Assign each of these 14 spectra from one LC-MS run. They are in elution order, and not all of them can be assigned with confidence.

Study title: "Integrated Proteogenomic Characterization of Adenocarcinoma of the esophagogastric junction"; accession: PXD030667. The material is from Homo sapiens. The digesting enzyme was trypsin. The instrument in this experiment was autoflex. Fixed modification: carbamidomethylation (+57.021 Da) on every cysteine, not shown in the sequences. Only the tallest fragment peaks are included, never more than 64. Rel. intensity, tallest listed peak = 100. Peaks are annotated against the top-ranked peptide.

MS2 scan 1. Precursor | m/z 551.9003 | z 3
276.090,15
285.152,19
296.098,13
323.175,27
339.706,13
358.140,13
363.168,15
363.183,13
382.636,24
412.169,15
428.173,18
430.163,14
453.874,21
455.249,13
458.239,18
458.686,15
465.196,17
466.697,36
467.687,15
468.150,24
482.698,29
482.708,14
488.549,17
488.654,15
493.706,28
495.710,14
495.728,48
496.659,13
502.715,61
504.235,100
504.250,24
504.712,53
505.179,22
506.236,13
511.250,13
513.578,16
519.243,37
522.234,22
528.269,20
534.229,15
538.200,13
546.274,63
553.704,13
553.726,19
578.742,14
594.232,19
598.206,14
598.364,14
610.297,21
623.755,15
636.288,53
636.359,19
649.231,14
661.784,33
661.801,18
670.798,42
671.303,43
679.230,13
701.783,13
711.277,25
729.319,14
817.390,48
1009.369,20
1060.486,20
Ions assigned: b(3)-H3PO4 285.152; y(5)++ 323.175; b(9)++ 505.179; precursor-H3PO4+++ 519.243; y(9)-NH3++ 522.234; y(4)-H2O 528.269; y(4) 546.274; b(5) 594.232; b(6)-H3PO4 610.297; y(11)++ 636.288; y(12)-H3PO4++ 670.798; y(12)-H3PO4++ iso1 671.303; y(12)-NH3++ 711.277; y(7) 817.390; b(9) 1009.369; y(9) 1060.486
Sequence: SKS[Phospho]PNNEGDVHFSR
Match confidence: 98%
Other possibilities: n/a
Calculated mass: 1652.6944 Da | Bond coverage: 5 of 13 | Measured neutral mass: 1652.679 Da | Order not shown by the fragments: S1-S3, P4-N5, N6-E7, G8-D9, H11-R14

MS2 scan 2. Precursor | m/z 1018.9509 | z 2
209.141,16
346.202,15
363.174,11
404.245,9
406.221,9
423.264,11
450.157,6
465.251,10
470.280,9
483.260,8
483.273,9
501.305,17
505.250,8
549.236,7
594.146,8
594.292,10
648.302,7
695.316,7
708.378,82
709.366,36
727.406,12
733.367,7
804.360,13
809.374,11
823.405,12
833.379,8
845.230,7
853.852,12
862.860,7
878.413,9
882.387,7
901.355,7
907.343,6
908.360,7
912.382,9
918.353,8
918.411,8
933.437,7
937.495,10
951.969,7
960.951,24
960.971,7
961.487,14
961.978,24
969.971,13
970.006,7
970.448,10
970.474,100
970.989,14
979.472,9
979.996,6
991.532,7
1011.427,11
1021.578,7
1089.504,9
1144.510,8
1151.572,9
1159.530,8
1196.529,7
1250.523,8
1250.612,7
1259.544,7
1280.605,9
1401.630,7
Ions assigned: y(4) 346.202; y(5) 483.273; PQHAA internal 505.250; y(6)-NH3 594.292; y(7) 708.378; b(8)-H3PO4 809.374; y(8) 823.405; b(8) 907.343; precursor-H3PO4++ 969.971; b(11)-H2O 1196.529; y(14)-H2O 1401.630
Sequence: T[Phospho]LVHSSSDGHIDPQHAAGK
Match confidence: 30%
Other possibilities: TLVHS[Phospho]SSDGHIDPQHAAGK, 25%; TLVHSS[Phospho]SDGHIDPQHAAGK, 20%; TLVHSSS[Phospho]DGHIDPQHAAGK, 15%
Measured neutral mass: 2035.887 Da

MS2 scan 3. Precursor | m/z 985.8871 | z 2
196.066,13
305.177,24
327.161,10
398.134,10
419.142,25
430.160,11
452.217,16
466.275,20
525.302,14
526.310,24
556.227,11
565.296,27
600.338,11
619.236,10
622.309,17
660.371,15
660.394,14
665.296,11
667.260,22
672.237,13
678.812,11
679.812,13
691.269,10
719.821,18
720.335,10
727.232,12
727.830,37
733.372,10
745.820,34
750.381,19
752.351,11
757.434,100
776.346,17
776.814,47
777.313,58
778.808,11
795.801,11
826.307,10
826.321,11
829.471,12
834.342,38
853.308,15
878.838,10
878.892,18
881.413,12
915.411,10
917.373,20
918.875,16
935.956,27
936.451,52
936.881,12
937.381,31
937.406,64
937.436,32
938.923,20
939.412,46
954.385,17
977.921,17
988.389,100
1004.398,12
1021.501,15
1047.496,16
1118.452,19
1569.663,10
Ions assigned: y(3) 305.177; b(4) 419.142; y(4) 452.217; y(5) 565.296; b(7)-H2O 672.237; y(14)-H3PO4++ 727.830; y(7) 750.381; y(14)++ 776.814; y(14)++ iso1 777.313; y(15)++ 834.342; b(8) 853.308; y(8) 917.373; precursor-H3PO4++ 936.881; y(9) 1004.398; y(10) 1118.452; y(15)-H3PO4 1569.663
Sequence: ESSDPSSYNSS[Phospho]GQLM[Oxidation]ASK
Match confidence: 90%
Other possibilities: ESSDPSSYNS[Phospho]SGQLM[Oxidation]ASK, 5%
Calculated mass: 1969.7612 Da | Bond coverage: 9 of 17 | Measured neutral mass: 1969.760 Da | Order not shown by the fragments: E1-S3, P5-Y8, G12-Q13, A16-K18

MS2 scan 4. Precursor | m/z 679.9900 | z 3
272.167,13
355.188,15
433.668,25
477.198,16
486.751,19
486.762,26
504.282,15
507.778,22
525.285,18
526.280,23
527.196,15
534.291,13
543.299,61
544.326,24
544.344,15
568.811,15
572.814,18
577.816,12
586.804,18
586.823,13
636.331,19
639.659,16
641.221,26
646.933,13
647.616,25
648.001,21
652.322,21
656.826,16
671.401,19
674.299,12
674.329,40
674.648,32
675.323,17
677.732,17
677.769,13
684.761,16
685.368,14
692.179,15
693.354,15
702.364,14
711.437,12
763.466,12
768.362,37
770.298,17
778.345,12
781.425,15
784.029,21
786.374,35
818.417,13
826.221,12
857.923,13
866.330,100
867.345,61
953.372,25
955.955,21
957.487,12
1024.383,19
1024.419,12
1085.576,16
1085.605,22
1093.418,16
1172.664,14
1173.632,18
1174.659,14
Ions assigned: y(2) 272.167; y(7)++ 433.668; y(8)++ 477.198; b(9)++ 507.778; b(10)-H2O++ 534.291; b(10)++ 543.299; b(11)-H2O++ 577.816; b(11)++ 586.823; y(5) 641.221; precursor-NH3+++ 674.329; y(7)-H3PO4 768.362; y(14)++ 778.345; y(16)-H3PO4++ 857.923; y(7) 866.330; y(8) 953.372; y(9) 1024.419; b(10) 1085.605; y(10)-H2O 1093.418
Sequence: KPEKPLFSSASPQDSS[Phospho]PR
Match confidence: 75%
Other possibilities: KPEKPLFSSASPQDS[Phospho]SPR, 10%
Measured neutral mass: 2036.948 Da

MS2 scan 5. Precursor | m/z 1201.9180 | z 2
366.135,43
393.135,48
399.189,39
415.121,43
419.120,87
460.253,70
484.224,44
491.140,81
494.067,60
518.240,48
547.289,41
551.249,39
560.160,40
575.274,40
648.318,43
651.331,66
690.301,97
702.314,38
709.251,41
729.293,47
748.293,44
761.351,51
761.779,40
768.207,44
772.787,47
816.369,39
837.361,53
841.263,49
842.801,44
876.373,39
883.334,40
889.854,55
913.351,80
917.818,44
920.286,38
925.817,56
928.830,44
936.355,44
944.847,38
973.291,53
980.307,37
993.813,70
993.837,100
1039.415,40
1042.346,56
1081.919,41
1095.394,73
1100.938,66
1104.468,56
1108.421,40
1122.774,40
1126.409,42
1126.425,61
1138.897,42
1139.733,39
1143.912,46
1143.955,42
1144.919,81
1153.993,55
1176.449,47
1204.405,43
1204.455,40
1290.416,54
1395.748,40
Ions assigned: b(4)-H2O 399.189; y(4) 460.253; b(5) 518.240; y(5) 575.274; y(6) 690.301; y(7) 761.351; y(8) 876.373; y(17)-H3PO4++ 944.847; y(17)++ 993.837; b(10)-H2O 1095.394; y(11) 1290.416
Sequence: ESSITSCCSTSS[Phospho]CDADDEGVR
Match confidence: 60%
Other possibilities: ESSITSCCSTS[Phospho]SCDADDEGVR, 25%
Measured neutral mass: 2401.821 Da

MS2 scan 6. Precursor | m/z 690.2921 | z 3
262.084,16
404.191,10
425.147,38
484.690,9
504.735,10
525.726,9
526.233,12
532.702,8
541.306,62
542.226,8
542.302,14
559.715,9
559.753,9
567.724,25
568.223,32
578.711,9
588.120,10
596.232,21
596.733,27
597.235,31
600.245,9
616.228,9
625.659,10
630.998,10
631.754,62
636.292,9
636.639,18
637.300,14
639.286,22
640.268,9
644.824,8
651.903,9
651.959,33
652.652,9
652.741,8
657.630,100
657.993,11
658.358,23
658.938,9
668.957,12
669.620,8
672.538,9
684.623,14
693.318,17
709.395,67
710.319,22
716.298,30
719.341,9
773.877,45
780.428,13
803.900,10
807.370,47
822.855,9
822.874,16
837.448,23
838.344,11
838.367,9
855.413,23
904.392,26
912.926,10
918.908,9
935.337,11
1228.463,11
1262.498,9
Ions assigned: b(2) 262.084; y(7)++ 404.191; b(3) 425.147; y(5)-H3PO4 541.306; y(4) 542.226; b(9)++ 567.724; b(9)++ iso1 568.223; b(10)++ 596.232; b(10)++ iso1 596.733; b(10)++ iso2 597.235; b(11)++ 631.754; y(12)++ 636.292; y(5) 639.286; precursor-H3PO4+++ 657.630; precursor-CH4SO+++ 668.957; precursor-NH3+++ 684.623; y(13)++ 693.318; y(7)-H3PO4 709.395; y(6) 710.319; y(15)-H3PO4++ 773.877; y(8)-H3PO4 780.428; y(7) 807.370; y(15)++ 822.874; y(9)-H3PO4 837.448; y(16)-H3PO4++ 855.413; y(16)++ 904.392; b(7) 935.337; b(11) 1262.498
Sequence: M[Oxidation]NYMQNHQAGAPAPS[Phospho]LSR
Match confidence: 55%
Other possibilities: M[Oxidation]NYMQNHQAGAPAPSLS[Phospho]R, 45%
Measured neutral mass: 2067.854 Da

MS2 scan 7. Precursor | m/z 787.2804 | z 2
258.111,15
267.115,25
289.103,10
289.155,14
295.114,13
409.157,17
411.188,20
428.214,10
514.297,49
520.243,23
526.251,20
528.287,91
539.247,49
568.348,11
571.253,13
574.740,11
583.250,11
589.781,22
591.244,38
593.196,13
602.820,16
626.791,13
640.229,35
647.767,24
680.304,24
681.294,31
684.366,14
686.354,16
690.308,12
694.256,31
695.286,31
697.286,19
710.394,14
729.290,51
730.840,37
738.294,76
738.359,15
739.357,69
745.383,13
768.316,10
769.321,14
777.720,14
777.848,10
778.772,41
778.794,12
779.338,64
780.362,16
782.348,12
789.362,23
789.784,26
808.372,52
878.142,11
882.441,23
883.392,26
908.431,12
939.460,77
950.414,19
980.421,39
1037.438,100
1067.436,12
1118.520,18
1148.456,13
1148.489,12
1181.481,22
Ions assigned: a(2) 267.115; b(2) 295.114; b(3) 409.157; y(4) 514.297; y(10)-H3PO4++ 591.244; b(5)-H3PO4 593.196; y(10)++ 640.229; y(5) 681.294; y(6)-H3PO4 684.366; b(6)-H3PO4 694.256; precursor-H3PO4++ 738.294; precursor-NH3++ 778.772; y(6) 782.348; y(7) 883.392; y(8)-H2O 980.421; y(9)-H3PO4 1067.436; y(10)-H3PO4 1181.481
Sequence: YMNS[Phospho]DTTS[Phospho]PELR
Match confidence: 95%
Other possibilities: n/a
Calculated mass: 1572.5569 Da | Bond coverage: 6 of 11 | Measured neutral mass: 1572.546 Da | Order not shown by the fragments: Y1-M2, S4-D5, P9-R12

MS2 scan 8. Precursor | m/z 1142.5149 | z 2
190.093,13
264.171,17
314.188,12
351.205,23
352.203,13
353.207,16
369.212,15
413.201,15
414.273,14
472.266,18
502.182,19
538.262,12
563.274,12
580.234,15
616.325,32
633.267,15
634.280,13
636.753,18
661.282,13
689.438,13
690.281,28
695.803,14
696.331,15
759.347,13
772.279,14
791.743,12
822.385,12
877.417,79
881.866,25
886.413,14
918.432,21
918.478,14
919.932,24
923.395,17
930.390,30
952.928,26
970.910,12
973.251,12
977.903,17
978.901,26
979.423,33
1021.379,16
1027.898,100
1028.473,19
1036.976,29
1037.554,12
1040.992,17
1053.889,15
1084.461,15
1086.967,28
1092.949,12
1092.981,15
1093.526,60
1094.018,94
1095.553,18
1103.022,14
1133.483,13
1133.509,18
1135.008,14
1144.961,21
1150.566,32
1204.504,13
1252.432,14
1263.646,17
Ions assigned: b(3)-H2O 264.171; b(4)-H3PO4 351.205; y(6) 616.325; b(6) 633.267; b(7) 690.281; y(9) 877.417; y(19)++ 918.432; b(10)-H3PO4 923.395; y(20)-H3PO4++ 952.928; b(10) 1021.379; y(22)-H3PO4++ 1036.976; precursor-H3PO4++ 1093.526; precursor-H3PO4++ iso1 1094.018; precursor-H2O++ 1133.509; y(12) 1150.566; y(13) 1263.646
Sequence: LPAS[Phospho]PSGSEDLSSVSSSPTSSPK
Match confidence: 40%
Other possibilities: LPASPSGS[Phospho]EDLSSVSSSPTSSPK, 25%; LPASPS[Phospho]GSEDLSSVSSSPTSSPK, 20%
Measured neutral mass: 2283.015 Da

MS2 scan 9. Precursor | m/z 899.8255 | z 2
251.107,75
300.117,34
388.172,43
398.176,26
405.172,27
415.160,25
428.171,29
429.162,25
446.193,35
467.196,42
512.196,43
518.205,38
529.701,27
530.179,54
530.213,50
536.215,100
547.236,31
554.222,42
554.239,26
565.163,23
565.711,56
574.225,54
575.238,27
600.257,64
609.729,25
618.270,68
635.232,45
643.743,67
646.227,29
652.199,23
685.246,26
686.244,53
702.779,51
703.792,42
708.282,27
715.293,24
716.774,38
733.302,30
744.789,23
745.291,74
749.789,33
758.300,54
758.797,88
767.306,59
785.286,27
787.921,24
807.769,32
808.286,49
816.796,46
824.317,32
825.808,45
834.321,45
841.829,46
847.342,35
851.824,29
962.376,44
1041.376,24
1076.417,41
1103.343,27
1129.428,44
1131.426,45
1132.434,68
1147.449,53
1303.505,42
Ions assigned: y(2) 251.107; b(3)-NH3 300.117; y(3) 398.176; NDNA internal 415.160; b(4)-H2O 428.171; b(4)-NH3 429.162; b(4) 446.193; y(4)-H3PO4 467.196; b(5)-NH3 530.213; b(5) 547.236; y(5)-H3PO4 554.222; y(4) 565.163; b(6)-H2O 600.257; b(6) 618.270; y(5) 652.199; b(7)-H2O 715.293; b(7) 733.302; b(8) 847.342; b(9) 962.376; b(10) 1076.417; b(11)-H2O 1129.428; b(11) 1147.449; b(13)-H3PO4 1303.505
Sequence: QTSETADNDNASS[Phospho]FTM
Match confidence: 65%
Other possibilities: QTSETADNDNAS[Phospho]SFTM, 35%
Measured neutral mass: 1797.636 Da

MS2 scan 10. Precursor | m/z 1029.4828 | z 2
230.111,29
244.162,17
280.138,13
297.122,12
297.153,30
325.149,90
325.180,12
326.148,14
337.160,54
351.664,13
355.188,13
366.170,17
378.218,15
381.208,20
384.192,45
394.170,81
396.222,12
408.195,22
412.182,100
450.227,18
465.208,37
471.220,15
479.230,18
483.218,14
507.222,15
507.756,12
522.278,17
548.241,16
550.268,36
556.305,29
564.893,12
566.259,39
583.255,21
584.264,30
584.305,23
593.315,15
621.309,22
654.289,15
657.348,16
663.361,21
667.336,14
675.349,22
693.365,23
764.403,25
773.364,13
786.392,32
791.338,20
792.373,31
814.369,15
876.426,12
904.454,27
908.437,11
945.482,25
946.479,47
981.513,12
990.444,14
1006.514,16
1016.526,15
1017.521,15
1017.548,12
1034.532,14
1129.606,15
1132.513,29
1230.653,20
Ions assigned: AAS internal 230.111; y(2) 244.162; HAA internal 280.138; a(4) 297.153; b(4) 325.149; AQH internal 337.160; b(5)-H2O 394.170; AAQH internal 408.195; b(5) 412.182; b(6)-H2O 465.208; b(6) 483.218; y(6)-H3PO4 556.305; b(7)-H2O 566.259; y(5) 583.255; b(7) 584.264; y(6) 654.289; y(7)-H3PO4 693.365; y(7) 791.338; b(10)-H2O 908.437; y(9) 990.444; y(11)-H3PO4 1034.532; y(11) 1132.513
Sequence: [Gln->pyro-Glu]-QAAASATQTIAAAQHAAST[Phospho]PK
Match confidence: 60%
Other possibilities: [Gln->pyro-Glu]-QAAASATQTIAAAQHAAS[Phospho]TPK, 40%
Measured neutral mass: 2056.951 Da

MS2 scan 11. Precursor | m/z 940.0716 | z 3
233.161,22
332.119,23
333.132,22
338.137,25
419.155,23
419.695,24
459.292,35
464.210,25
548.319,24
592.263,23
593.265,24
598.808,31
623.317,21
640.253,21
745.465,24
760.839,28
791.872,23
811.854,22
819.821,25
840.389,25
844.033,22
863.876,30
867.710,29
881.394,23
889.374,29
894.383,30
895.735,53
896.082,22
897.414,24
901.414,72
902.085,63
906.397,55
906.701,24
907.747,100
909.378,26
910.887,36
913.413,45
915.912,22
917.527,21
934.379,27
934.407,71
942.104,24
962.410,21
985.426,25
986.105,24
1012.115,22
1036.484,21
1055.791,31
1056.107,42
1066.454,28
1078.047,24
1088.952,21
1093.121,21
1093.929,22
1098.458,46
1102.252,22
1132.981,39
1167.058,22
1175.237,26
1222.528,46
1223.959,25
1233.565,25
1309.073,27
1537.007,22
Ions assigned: y(13)++ 819.821; y(14)-H3PO4++ 863.876; y(22)+++ 906.397; y(15)-H3PO4++ 913.413; precursor-NH3+++ 934.407; y(15)++ 962.410; b(18)-NH3++ 1088.952
Sequence: TTSSYQNLVWSDHS[Phospho]QELHS[Phospho]PTLK
Match confidence: 25%
Other possibilities: TTSSYQNLVWSDHSQELHS[Phospho]PT[Phospho]LK, 15%; TTSSYQNLVWS[Phospho]DHSQELHS[Phospho]PTLK, 15%
Measured neutral mass: 2817.193 Da

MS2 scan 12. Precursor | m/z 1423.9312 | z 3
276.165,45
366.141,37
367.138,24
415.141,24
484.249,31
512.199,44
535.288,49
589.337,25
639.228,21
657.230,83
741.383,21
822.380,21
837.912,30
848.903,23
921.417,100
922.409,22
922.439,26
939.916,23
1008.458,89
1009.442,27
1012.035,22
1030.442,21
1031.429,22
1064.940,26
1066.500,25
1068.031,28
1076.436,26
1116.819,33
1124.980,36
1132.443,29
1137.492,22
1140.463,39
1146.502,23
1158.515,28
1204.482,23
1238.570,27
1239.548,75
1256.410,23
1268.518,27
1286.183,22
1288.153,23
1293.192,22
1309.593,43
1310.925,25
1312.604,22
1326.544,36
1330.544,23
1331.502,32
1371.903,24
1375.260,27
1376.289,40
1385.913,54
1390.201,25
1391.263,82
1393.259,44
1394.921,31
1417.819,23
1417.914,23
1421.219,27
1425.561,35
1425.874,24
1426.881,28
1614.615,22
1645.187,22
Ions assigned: y(2) 276.165; b(4)-H3PO4 415.141; y(5) 535.288; y(9) 921.417; y(10) 1008.458; y(11) 1137.492; y(12) 1238.570; y(13) 1309.593; precursor-H3PO4+++ 1391.263; precursor-H2O+++ 1417.914
Sequence: DTDT[Phospho]LVHEAGSQYGTWTEQCQSGESLATESPDSSATSTR
Match confidence: 35%
Other possibilities: DT[Phospho]DTLVHEAGSQYGTWTEQCQSGESLATESPDSSATSTR, 10%; DTDTLVHEAGS[Phospho]QYGTWTEQCQSGESLATESPDSSATSTR, 5%
Measured neutral mass: 4268.772 Da

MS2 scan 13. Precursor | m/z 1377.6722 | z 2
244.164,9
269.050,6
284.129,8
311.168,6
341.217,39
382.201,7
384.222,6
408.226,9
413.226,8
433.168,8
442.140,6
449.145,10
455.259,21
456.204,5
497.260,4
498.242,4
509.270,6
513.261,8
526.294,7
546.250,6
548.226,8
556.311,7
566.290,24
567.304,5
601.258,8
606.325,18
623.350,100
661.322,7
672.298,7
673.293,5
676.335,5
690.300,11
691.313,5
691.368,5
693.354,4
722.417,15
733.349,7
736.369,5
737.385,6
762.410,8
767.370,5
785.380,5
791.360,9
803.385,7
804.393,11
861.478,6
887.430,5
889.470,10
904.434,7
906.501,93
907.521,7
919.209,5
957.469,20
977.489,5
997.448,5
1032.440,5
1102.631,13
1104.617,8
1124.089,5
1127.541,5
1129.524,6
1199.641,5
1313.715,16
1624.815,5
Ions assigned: y(2) 244.164; TS[Phospho] internal 269.050; NPV internal 311.168; y(3) 341.217; PNPV internal 408.226; y(4) 455.259; y(5)-NH3 509.270; PATAAT internal 513.261; y(5) 526.294; PSVPAN internal 566.290; y(6)-NH3 606.325; y(6) 623.350; b(6) 661.322; y(7) 722.417; b(8)-H2O 785.380; b(8) 803.385; y(9)-NH3 889.470; b(9) 904.434; y(9) 906.501; b(10)-H2O 957.469; y(11) 1102.631; y(12)-NH3 1199.641; y(13) 1313.715
Sequence: YDIPATAATATS[Phospho]PTPNPVPSVPANPPK
Match confidence: 55%
Other possibilities: YDIPATAATATSPT[Phospho]PNPVPSVPANPPK, 20%; YDIPATAATAT[Phospho]SPTPNPVPSVPANPPK, 10%
Measured neutral mass: 2753.330 Da

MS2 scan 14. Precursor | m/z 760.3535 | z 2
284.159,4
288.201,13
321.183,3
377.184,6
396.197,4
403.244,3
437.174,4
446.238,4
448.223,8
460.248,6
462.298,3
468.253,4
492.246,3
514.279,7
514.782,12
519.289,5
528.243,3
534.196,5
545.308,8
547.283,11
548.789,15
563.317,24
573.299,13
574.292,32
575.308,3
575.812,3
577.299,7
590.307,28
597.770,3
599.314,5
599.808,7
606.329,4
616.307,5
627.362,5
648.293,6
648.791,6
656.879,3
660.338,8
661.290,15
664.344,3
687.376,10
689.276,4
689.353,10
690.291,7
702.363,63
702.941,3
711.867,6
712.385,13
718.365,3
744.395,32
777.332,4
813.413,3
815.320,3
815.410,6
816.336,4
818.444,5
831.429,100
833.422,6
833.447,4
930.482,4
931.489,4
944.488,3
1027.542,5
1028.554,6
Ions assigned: PVS internal 284.159; y(2) 288.201; y(4) 460.248; b(5)-H3PO4 492.246; y(10)++ 514.279; y(11)-H3PO4++ 548.789; y(5) 574.292; y(11)++ 597.770; y(12)-H3PO4++ 599.314; y(12)++ 648.293; y(12)++ iso1 648.791; a(6) 661.290; y(6) 687.376; b(6) 689.276; y(7) 744.395; y(8)-H2O 813.413; b(8)-H2O 815.320; y(8) 831.429; y(9) 930.482; y(9) iso1 931.489; y(10) 1027.542
Sequence: [Gln->pyro-Glu]-QITS[Phospho]PVSGINGDIR
Match confidence: 98%
Other possibilities: n/a
Calculated mass: 1518.7079 Da | Bond coverage: 10 of 13 | Measured neutral mass: 1518.692 Da | Order not shown by the fragments: Q1-I2, G11-D12, I13-R14